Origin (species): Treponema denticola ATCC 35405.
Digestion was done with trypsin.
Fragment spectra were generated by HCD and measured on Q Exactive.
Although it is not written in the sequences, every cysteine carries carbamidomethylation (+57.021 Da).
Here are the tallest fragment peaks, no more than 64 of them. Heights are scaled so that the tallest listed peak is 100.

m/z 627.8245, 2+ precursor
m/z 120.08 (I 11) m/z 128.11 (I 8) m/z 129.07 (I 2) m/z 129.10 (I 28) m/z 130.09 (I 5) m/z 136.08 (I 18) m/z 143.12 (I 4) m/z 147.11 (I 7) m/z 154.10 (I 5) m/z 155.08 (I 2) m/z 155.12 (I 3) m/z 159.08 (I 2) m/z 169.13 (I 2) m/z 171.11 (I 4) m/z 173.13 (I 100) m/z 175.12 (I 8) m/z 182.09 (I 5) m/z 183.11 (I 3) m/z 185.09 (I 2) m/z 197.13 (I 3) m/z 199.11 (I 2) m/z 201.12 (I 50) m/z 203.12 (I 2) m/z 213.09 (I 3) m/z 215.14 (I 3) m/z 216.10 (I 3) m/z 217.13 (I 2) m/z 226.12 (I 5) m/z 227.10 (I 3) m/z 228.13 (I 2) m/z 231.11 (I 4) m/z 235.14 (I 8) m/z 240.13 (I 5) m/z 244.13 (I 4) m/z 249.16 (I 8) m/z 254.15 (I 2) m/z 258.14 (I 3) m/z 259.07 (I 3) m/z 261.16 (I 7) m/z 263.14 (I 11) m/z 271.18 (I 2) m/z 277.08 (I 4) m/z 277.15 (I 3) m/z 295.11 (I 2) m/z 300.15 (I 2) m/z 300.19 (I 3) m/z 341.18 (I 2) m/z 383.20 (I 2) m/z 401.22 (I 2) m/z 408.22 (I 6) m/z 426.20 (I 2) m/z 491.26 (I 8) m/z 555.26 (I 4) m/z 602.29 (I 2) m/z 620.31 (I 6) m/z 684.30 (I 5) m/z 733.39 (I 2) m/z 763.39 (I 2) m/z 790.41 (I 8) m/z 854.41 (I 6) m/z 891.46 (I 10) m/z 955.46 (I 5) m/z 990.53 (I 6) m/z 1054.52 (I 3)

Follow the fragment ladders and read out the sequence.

Precursor m/z 627.8245 at 2+ works out to 1253.634 Da neutral mass.

The y ladder begins at 19.018 (water plus a proton) and is read from the C-terminus:
y1 147.11: +128.09 = K
y2 261.16: +114.05 = N
y3 408.22: +147.06 = F
y4 555.26: +147.04 = M(+15.99)
y5 684.30: +129.04 = E
y7 854.41: +170.11 = perhaps A + V, or G + L/I (order unknown)
y8 955.46: +101.05 = T
y9 1054.52: +99.06 = V
The gap from the last y ion to the whole peptide (MH+) is 200.12, which corresponds to perhaps L/I + S, or T + V (order unknown)

Stepping through the b ions from the N-terminus, beginning from a proton (1.007):
b2 201.12: +200.11 = perhaps L/I + S, or T + V (order unknown)
b3 300.19: +99.07 = V

What the steps support is <200.11>VT<170.11>EM[Oxidation]FNK; they leave the rest open.

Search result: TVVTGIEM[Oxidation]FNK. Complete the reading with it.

The gap of 200.11 is TV, calculated 200.116.
The gap of 170.11 is GI, calculated 170.106.
Whole peptide: calculated 1253.633 Da, measured 1253.634.

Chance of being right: 0.99
Interpreted peaks: 173.13 a2, 201.12 b2, 129.10 y1-H2O, 120.08 F immonium, 891.46 y8-CH4SO, 790.41 y7-CH4SO, 491.26 y4-CH4SO, 147.11 y1, 261.16 y2, 408.22 y3, 990.53 y9-CH4SO, 854.41 y7, 620.31 y5-CH4SO, 240.13 internal-VTG-H2O, 130.09 y1-NH3, 955.46 y8, 684.30 y5, 555.26 y4, 244.13 y2-NH3, 277.08 internal-EM[Oxidation], 143.12 internal-GI-CO, 171.11 internal-GI, 259.07 internal-EM[Oxidation]-H2O, 183.11 b2-H2O, 1054.52 y9, 300.19 b3, 258.14 internal-VTG, 159.08 internal-TG, 295.11 internal-M[Oxidation]F, 300.15 internal-GIE, 733.39 y6-CH4SO